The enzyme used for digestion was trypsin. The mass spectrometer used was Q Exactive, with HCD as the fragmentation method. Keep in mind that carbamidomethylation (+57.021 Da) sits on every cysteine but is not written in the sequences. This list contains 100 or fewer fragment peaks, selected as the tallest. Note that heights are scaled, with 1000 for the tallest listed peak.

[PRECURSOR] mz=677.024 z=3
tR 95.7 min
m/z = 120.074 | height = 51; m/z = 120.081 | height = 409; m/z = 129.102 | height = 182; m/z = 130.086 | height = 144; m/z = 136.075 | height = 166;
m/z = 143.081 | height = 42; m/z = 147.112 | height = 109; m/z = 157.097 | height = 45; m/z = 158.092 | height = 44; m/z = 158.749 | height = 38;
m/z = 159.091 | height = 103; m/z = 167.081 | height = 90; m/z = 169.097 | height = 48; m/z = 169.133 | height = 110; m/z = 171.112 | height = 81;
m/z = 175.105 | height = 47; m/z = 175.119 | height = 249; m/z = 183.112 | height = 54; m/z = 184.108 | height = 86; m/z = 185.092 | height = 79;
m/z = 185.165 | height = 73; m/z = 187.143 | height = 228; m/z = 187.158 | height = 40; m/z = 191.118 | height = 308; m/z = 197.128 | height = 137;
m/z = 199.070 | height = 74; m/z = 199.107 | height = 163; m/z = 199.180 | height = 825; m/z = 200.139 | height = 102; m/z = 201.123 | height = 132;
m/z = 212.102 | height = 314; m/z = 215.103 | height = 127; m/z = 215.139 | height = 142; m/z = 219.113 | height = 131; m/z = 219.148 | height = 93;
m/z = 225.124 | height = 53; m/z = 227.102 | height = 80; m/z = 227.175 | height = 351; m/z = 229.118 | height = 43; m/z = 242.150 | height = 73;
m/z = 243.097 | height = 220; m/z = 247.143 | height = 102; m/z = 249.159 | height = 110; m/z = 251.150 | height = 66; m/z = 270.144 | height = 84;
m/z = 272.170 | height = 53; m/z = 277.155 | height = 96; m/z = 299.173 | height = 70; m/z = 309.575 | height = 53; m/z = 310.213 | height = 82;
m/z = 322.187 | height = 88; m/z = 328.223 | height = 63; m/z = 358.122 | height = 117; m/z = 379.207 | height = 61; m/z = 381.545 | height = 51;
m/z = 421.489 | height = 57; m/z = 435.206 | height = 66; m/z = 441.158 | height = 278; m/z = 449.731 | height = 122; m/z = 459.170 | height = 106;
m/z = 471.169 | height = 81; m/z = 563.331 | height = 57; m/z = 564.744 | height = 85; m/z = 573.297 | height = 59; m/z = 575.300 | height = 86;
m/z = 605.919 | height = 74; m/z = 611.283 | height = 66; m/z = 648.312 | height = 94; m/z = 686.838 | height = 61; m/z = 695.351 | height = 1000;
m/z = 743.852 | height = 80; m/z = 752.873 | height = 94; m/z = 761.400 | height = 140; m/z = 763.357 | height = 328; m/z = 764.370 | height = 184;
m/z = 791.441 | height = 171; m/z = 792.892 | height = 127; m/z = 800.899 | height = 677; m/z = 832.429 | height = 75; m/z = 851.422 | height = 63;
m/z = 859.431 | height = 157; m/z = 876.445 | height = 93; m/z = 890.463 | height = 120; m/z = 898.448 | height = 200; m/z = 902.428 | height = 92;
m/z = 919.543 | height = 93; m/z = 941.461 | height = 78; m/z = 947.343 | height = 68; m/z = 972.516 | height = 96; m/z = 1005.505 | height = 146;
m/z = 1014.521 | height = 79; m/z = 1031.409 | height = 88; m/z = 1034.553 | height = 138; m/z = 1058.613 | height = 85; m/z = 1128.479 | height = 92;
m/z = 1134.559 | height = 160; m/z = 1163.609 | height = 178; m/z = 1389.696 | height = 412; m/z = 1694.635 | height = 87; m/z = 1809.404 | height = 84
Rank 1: LLTTPNPEEDKDLQLFR (near certain)
Formula: C90H145N23O30
Calculated monoisotopic mass: 2028.0528 Da
Matched intensity: 38%
Bonds covered: 11 of 16
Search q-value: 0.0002
Precursor neutral mass: 2028.050 Da
Order not shown by the fragments: P5-N6, P7-E8, D12-L13, Q14-L15
Fragment matches: 695.351 y(11)(2+); 199.180 a(2); 800.899 y(13)(2+); 1389.696 y(11); 120.081 imm(F); 227.175 b(2); 175.119 y(1); 1163.609 y(9); 791.441 y(6); 1034.553 y(8); 919.543 y(7); 322.187 y(2); 310.213 b(3)-18; 471.169 PEED internal; 743.852 y(12)-17(2+); 851.422 y(14)(2+); 328.223 b(3); 686.838 y(11)-17(2+); 573.297 y(9)-18(2+); 563.331 y(4); 158.092 y(1)-17